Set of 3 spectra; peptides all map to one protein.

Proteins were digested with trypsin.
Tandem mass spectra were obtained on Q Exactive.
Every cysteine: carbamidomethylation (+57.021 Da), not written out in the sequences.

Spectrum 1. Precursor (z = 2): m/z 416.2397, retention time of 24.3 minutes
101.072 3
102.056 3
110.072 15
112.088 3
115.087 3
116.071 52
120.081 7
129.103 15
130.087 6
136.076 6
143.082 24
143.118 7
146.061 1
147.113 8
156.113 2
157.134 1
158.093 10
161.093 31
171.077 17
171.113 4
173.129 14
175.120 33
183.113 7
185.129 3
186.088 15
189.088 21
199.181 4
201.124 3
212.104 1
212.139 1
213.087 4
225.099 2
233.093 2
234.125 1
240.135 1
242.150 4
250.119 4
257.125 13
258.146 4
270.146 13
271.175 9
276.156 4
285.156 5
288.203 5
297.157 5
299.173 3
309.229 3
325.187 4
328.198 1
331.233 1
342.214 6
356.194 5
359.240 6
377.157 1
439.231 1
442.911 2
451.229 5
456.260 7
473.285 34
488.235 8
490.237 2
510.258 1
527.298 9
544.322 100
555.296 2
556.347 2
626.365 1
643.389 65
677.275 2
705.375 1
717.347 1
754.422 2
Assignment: STVANALR, high, 99%
What each peak is: 544.322 -> y5+, 643.389 -> y6+, 473.285 -> y4+, 175.120 -> y1+, 161.093 -> a2+, 189.088 -> b2+, 171.077 -> b2-H2O+, 186.088 -> internal-AN, 173.129 -> internal-TV-CO, 257.125 -> internal-ANA, 270.146 -> b3-H2O+, 158.093 -> y1-NH3+, 271.175 -> y2-NH3+, 527.298 -> y5-NH3+, 183.113 -> internal-TV-H2O, 456.260 -> y4-NH3+, 143.118 -> internal-VA-CO, 342.214 -> y3-NH3+, 359.240 -> y3+, 356.194 -> internal-VANA, 288.203 -> y2+, 285.156 -> internal-VAN, 171.113 -> internal-VA, 201.124 -> internal-TV, 299.173 -> internal-NAL, 112.088 -> imm. R-NH3, 185.129 -> internal-AL, 157.134 -> internal-AL-CO, 626.365 -> y6-NH3+

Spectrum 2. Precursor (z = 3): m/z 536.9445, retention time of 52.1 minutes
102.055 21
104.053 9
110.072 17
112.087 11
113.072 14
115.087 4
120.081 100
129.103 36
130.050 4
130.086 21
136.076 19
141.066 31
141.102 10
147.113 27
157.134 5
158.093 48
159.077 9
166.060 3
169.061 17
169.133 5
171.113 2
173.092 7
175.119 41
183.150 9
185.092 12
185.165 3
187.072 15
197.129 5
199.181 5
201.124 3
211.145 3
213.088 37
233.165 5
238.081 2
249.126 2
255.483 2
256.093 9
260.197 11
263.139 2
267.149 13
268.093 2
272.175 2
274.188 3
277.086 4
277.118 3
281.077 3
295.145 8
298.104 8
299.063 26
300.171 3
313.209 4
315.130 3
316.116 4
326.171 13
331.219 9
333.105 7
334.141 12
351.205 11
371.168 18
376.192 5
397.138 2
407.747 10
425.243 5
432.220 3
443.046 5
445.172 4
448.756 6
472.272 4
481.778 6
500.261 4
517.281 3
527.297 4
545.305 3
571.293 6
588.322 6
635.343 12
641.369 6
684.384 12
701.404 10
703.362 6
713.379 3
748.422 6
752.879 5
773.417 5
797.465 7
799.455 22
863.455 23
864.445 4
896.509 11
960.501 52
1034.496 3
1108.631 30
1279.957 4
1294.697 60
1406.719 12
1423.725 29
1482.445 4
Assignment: NAEGEFFIIAGERR, high, 99%
What each peak is: 120.081 -> imm. F, 1294.697 -> y11+, 158.093 -> a2+, 175.119 -> y1+, 1108.631 -> y9+, 1423.725 -> y12+, 102.055 -> imm. E, 169.061 -> b2-NH3+, 334.141 -> internal-GEF, 684.384 -> y6-NH3+, 1406.719 -> y12-NH3+, 112.087 -> imm. R-NH3, 351.205 -> y6++, 701.404 -> y6+, 407.747 -> y7++, 331.219 -> y2+, 298.104 -> b3-NH3+, 797.465 -> y7-NH3+, 703.362 -> y12-H2O++, 588.322 -> y5+, 571.293 -> y5-NH3+, 313.209 -> y2-H2O+, 316.116 -> internal-EGE, 500.261 -> y4-NH3+, 472.272 -> y8-H2O++, 315.130 -> b3+, 517.281 -> y4+
Another precursor seems to contribute: IPDIVM(ox)ELK (2+), giving 147.113 -> y1+, 211.145 -> b2+, 260.197 -> y2+, 326.171 -> b3+, 635.343 -> y5+, 748.422 -> y6+, 863.455 -> y7+, 960.501 -> y8+

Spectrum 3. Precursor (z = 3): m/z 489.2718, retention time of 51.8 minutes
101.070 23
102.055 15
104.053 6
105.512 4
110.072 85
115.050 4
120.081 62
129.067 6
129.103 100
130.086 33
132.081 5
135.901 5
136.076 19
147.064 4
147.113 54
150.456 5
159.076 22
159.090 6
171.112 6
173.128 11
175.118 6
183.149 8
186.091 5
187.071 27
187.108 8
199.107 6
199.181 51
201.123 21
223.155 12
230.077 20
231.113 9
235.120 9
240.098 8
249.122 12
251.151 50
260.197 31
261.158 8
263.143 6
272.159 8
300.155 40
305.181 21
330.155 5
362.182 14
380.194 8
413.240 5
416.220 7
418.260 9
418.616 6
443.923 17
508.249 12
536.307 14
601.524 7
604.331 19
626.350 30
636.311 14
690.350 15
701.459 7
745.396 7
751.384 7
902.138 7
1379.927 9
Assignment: HLEQQLIDALGTK, high, 99%
What each peak is: 129.103 -> y1-H2O+, 110.072 -> imm. H, 147.113 -> y1+, 251.151 -> b2+, 300.155 -> internal-IDA, 130.086 -> y1-NH3+, 101.070 -> imm. Q, 201.123 -> y4-NH3++, 305.181 -> y3+, 604.331 -> y6+, 102.055 -> imm. E, 636.311 -> b5+, 362.182 -> b3-H2O+, 508.249 -> b4+, 223.155 -> a2+, 380.194 -> b3+, 272.159 -> internal-LGT, 413.240 -> internal-LIDA

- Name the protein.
  ParB/RepB/Spo0J family partition protein (parB, A0A0B7GWC7, Treponema phagedenis).

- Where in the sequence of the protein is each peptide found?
  NAEGEFFIIAGERR (82-95), STVANALR (165-172), HLEQQLIDALGTK (259-271).

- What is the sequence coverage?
  Coverage 12% (35/303 residues).